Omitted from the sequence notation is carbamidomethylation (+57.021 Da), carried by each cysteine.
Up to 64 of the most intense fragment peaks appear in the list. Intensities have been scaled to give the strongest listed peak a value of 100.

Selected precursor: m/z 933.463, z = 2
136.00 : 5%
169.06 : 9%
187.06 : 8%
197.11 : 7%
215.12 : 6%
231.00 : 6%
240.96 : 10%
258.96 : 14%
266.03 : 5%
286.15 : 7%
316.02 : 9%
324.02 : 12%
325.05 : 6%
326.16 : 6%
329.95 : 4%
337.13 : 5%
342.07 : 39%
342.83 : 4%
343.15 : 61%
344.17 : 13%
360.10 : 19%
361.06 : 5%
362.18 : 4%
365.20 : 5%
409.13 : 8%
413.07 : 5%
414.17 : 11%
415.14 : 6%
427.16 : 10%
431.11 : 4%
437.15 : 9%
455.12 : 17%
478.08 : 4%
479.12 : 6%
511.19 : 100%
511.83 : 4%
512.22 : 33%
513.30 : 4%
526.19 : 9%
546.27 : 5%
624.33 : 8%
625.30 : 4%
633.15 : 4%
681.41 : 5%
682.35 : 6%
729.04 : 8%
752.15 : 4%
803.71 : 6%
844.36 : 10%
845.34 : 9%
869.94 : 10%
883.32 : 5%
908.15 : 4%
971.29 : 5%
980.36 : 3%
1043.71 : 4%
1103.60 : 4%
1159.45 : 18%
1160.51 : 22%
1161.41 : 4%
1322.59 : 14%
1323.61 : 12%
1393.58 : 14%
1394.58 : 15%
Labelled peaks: [(136.00, "imm Y"), (231.00, "a2+"), (240.96, "b2-H2O+"), (258.96, "b2+"), (342.07, "b3-H2O+"), (343.15, "y3+"), (360.10, "b3+"), (361.06, "b3+ iso1"), (414.17, "y4+"), (455.12, "b4-H2O+"), (511.19, "y5+"), (526.19, "b5-H2O+"), (624.33, "y6+"), (625.30, "y6+ iso1"), (681.41, "y7+"), (844.36, "y8+"), (1159.45, "y11+"), (1322.59, "y12+"), (1323.61, "y12+ iso1"), (1393.58, "y13+"), (1394.58, "y13+ iso1")]
Top hit: EETIAYGEEYGIPAPVK - 99%
Monoisotopic mass: 1864.9095 Da
Explained intensity: 56%
Protein match: Argininosuccinate synthase (argG, Q117P0)
Organism: Trichodesmium erythraeum
Observed mass: 1864.911 Da

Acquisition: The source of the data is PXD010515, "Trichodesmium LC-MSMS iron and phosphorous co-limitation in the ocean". The sample comes from Trichodesmium erythraeum IMS101. The sample: strain: IMS101. Digestion: trypsin. The measurements were made on Orbitrap Fusion. Expect fragment mass errors of up to 0.5 m/z.